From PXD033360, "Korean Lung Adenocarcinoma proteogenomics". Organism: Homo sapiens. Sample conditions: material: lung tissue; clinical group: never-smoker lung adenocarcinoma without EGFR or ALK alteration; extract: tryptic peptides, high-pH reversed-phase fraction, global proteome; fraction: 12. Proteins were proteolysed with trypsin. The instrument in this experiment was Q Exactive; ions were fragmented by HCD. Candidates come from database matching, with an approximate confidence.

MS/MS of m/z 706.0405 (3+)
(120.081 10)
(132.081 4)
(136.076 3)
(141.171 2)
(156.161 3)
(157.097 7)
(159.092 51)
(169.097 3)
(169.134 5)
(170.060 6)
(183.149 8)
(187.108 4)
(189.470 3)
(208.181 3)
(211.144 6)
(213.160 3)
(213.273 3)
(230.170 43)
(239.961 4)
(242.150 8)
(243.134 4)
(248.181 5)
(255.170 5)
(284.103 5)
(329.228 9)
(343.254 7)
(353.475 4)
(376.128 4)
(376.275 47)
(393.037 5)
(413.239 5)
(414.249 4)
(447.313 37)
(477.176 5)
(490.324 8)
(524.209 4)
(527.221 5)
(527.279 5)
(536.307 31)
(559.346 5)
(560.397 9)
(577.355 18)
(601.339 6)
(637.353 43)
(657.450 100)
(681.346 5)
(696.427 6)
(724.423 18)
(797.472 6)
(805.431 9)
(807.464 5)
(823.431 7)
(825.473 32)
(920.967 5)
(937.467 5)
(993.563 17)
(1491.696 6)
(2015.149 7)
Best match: (tmt)-LFSFTPAWNWTC(cam)K(tmt) (very high)
PTMs: a TMT 6/10/11-plex tag on the N-terminus, carbamidomethylation on C12 and a TMT 6/10/11-plex tag on K13 | Formula: C96[13C]8H148N20[15N]2O23S | Calculated mass: 2115.1017 Da | Backbone bonds with an ion: 11 of 12 | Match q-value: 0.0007 | From protein: Apoptosis-associated speck-like protein containing a CARD (PYCARD, Q9ULZ3) | Location: 162-174 | Precursor neutral mass: 2115.100 Da | Residues whose order the peaks leave open: P6-A7
Peaks accounted for:
* 120.081 = imm. F
* 159.092 = imm. W
* 169.097 = int PA
* 230.170 = whole tag
* 343.254 = b(1)+
* 376.275 = y(1)+
* 490.324 = b(2)+
* 536.307 = y(2)+
* 559.346 = b(3)-H2O+
* 577.355 = b(3)+
* 637.353 = y(3)+
* 696.427 = a(4)+
* 724.423 = b(4)+
* 797.472 = a(5)+
* 805.431 = y(4)-H2O+
* 807.464 = b(5)-H2O+
* 823.431 = y(4)+
* 825.473 = b(5)+
* 937.467 = y(5)+
* 993.563 = b(7)+